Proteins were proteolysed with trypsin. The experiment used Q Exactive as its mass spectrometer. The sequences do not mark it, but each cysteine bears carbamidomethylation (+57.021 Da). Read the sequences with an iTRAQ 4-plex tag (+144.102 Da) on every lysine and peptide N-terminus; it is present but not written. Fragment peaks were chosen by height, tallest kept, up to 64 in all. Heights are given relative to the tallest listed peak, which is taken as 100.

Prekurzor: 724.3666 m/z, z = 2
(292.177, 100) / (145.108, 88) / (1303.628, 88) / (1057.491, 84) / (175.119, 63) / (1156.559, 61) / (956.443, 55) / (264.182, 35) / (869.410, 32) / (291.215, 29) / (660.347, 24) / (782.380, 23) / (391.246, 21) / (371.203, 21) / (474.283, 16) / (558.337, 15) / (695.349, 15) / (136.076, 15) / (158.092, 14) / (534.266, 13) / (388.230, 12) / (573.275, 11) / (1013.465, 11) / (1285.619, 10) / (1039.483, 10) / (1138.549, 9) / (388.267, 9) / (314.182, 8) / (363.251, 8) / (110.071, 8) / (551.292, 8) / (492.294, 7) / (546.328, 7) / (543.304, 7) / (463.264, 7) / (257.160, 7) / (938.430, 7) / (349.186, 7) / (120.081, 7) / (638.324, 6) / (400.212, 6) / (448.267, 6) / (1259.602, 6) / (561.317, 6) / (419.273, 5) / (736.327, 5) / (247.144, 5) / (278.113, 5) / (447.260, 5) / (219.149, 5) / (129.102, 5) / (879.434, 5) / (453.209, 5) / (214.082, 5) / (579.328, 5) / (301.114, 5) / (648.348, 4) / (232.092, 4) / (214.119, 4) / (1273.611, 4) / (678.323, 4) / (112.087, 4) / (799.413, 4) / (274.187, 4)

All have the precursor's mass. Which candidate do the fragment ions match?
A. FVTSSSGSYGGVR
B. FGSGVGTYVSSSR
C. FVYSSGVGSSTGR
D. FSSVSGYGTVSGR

Answer: A (FVTSSSGSYGGVR).

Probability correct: 99%
Fragment assignments:
| m/z | ion |
|---|---|
| 292.177 | b1 |
| 145.108 | tag ion |
| 1057.491 | y11 |
| 175.119 | y1 |
| 1156.559 | y12 |
| 956.443 | y10 |
| 264.182 | a1 |
| 869.410 | y9 |
| 782.380 | y8 |
| 391.246 | b2 |
| 371.203 | y4-NH3 |
| 474.283 | b3-H2O |
| 695.349 | y7 |
| 136.076 | imm. Y |
| 158.092 | y1-NH3 |
| 534.266 | y5-NH3 |
| 388.230 | y4 |
| 1039.483 | y11-H2O |
| 1138.549 | y12-H2O |
| 314.182 | y3-NH3 |
| 363.251 | a2 |
| 551.292 | y5 |
| 492.294 | b3 |
| 257.160 | y2-NH3 |
| 938.430 | y10-H2O |
| 120.081 | imm. F |
| 638.324 | y6 |
| 561.317 | b4-H2O |
| 278.113 | internal-YGG |
| 879.434 | b8-H2O |
| 214.082 | internal-SSG-H2O |
| 579.328 | b4 |
| 648.348 | b5-H2O |
| 232.092 | internal-SSG |
| 214.119 | internal-GGV |
| 1273.611 | b12 |
| 678.323 | y7-NH3 |
| 112.087 | imm. R-NH3 |
| 274.187 | y2 |